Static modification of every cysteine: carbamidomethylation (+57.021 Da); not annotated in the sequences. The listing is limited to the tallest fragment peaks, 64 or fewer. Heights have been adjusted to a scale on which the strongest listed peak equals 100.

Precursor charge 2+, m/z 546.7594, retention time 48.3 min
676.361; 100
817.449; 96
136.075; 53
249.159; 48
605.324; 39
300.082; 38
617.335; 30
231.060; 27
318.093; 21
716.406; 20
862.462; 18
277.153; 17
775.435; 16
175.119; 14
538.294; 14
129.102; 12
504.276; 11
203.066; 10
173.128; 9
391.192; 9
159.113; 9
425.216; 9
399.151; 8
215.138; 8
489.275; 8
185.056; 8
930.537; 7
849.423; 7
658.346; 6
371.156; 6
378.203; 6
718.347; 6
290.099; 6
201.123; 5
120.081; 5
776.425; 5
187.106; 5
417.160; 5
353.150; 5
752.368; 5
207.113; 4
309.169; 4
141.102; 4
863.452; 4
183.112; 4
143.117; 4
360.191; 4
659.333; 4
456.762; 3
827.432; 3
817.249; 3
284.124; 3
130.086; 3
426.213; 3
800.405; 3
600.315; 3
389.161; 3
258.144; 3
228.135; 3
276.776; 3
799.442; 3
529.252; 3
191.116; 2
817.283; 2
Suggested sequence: DDSVATLSER
Estimated confidence: 99%
Modified residues: none | Chemical formula: C43H73N13O20 | Calculated mass: 1091.5095 Da | Matched intensity: 46% | Backbone bonds with an ion: 7 of 9 | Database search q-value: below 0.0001 | Precursor neutral mass: 1091.504 Da
Peak assignments: 159.113 -> internal-SV-CO, 173.128 -> internal-LS-CO, 175.119 -> y1, 183.112 -> internal-LS-H2O, 187.106 -> internal-SV, 201.123 -> internal-LS, 203.066 -> a2, 215.138 -> internal-TL, 231.060 -> b2, 258.144 -> internal-SVA, 290.099 -> a3, 300.082 -> b3-H2O, 318.093 -> b3, 391.192 -> y3, 399.151 -> b4-H2O, 417.160 -> b4, 504.276 -> y4, 605.324 -> y5, 658.346 -> y6-H2O, 659.333 -> y6-NH3, 676.361 -> y6, 775.435 -> y7, 862.462 -> y8
Probable co-eluting peptide: YLTVQNTVR (2+), giving 277.153 -> b2, 378.203 -> b3, 489.275 -> y4, 617.335 -> y5, 716.406 -> y6, 817.449 -> y7, 930.537 -> y8

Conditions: The sample under study is from Cricetulus griseus. Sample conditions: strain: CHO-K1 (monoclonal antibody producing); material: cells; medium: SFM-II; treatment: temperature shift to 31 °C. Protease for the digest: trypsin. Fragment spectra were generated by HCD and measured on Orbitrap Eclipse.